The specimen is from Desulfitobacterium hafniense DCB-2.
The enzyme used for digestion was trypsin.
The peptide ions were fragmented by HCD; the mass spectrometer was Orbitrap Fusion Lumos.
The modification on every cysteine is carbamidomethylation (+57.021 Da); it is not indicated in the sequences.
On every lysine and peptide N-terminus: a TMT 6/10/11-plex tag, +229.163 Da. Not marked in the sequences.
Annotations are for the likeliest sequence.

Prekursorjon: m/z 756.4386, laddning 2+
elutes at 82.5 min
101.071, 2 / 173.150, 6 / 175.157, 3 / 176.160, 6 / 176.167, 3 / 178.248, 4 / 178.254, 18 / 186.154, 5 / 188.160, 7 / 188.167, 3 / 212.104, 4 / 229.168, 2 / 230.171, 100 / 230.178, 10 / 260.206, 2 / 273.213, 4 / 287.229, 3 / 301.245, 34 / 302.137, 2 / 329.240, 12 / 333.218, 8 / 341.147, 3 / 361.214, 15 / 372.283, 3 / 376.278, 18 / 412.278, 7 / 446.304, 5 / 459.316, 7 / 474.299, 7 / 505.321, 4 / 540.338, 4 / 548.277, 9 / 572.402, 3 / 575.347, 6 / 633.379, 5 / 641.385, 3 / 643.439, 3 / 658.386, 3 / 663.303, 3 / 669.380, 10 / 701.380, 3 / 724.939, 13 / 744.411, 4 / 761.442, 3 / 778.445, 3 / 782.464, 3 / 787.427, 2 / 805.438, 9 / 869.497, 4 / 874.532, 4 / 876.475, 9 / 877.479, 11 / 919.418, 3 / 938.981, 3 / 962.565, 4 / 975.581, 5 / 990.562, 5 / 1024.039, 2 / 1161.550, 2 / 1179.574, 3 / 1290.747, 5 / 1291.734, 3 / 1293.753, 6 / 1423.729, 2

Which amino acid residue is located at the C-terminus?
Lysine [K].

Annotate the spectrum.
230.17,whole tag
333.22,a1
361.21,b1
376.28,y1
446.30,a2
459.32,y2-CH4SO
474.30,b2
572.40,y3-CH4SO
575.35,b3
643.44,y4-CH4SO
658.39,b4-H2O
787.43,b5-H2O
805.44,b5
876.48,b6

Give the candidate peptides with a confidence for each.
MITTEAIM(+15.99)K
Match confidence: 0.99

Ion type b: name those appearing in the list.
b1, b2, b3, b5 and b6.

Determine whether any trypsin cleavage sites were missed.
No.

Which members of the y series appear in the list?
y1.